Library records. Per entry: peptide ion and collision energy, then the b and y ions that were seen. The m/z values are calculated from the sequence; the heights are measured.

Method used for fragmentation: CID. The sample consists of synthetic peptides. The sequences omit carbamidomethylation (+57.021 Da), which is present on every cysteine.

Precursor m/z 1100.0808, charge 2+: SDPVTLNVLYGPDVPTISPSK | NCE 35
• 331.198 10 y3+
• 399.187 3 b4+
• 418.230 26 y4+
• 500.235 1 b5+
• 531.314 4 y5+
• 613.319 6 b6+
• 632.361 3 y6+
• 687.369 1 y13++
• 727.362 8 b7+
• 729.414 100 y7+
• 826.430 39 b8+
• 828.483 35 y8+
• 850.467 13 y16++
• 900.991 5 y17++
• 939.515 38 b9+
• 943.509 9 y9+
• 999.051 21 y19++
• 1040.562 91 y10+
• 1056.565 5 y20++
• 1102.578 1 b10+
• 1159.599 42 b11+
• 1260.647 86 y12+
• 1371.679 6 b13+
• 1373.731 85 y13+
• 1470.747 68 b14+
• 1472.800 18 y14+
• 1567.800 4 b15+
• 1586.842 27 y15+
• 1668.848 6 b16+
• 1699.927 7 y16+
• 1781.932 44 b17+
• 1800.974 5 y17+
• 1868.964 21 b18+

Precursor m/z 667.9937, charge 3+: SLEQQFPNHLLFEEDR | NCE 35
• 201.123 3 b2+
• 330.166 3 b3+
• 419.188 2 y3+
• 458.225 3 b4+
• 529.767 2 y8++
• 541.257 1 b9++
• 548.231 4 y4+
• 586.283 9 b5+
• 597.799 4 b10++
• 635.315 67 y10++
• 654.341 9 b11++
• 695.299 14 y5+
• 708.849 45 y11++
• 727.875 2 b12++
• 733.352 9 b6+
• 772.878 19 y12++
• 808.384 5 y6+
• 830.404 1 b7+
• 836.908 27 y13++
• 856.918 2 b14++
• 901.429 100 y14++
• 921.468 1 y7+

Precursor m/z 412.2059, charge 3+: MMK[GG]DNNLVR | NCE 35
• 175.119 14 y1+
• 194.139 6 y3++
• 251.161 9 y4++
• 253.117 2 b3++
• 263.088 14 b2+
• 274.187 100 y2+
• 308.182 8 y5++
• 310.630 10 b4++
• 365.696 15 y6++
• 367.652 18 b5++
• 387.271 78 y3+
• 424.673 15 b6++
• 481.215 30 b7++
• 486.765 64 y7++
• 501.314 35 y4+
• 505.226 9 b3+
• 530.749 14 b8++
• 552.285 60 y8++
• 615.357 5 y5+
• 620.253 5 b4+
• 730.384 1 y6+
• 734.296 3 b5+
• 848.339 3 b6+

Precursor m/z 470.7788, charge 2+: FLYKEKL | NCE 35
• 260.197 5 y2+
• 261.160 24 b2+
• 340.703 8 y5++
• 389.239 7 y3+
• 397.245 11 y6++
• 405.231 9 b6++
• 424.223 3 b3+
• 517.334 10 y4+
• 552.318 2 b4+
• 680.398 100 y5+
• 681.361 37 b5+
• 793.482 7 y6+
• 809.456 7 b6+

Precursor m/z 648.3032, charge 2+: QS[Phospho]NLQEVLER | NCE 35
• 296.064 4 b2+
• 304.162 36 y2+
• 387.211 3 y6++
• 410.107 2 b3+
• 417.246 100 y3+
• 443.753 5 y7++
• 500.775 6 y8++
• 516.314 68 y4+
• 523.191 6 b4+
• 584.274 17 y9++
• 773.415 40 y6+
• 780.292 4 b6+
• 879.361 5 b7+
• 886.499 6 y7+
• 992.445 4 b8+
• 1000.542 5 y8+
• 1121.487 2 b9+
• 1167.541 2 y9+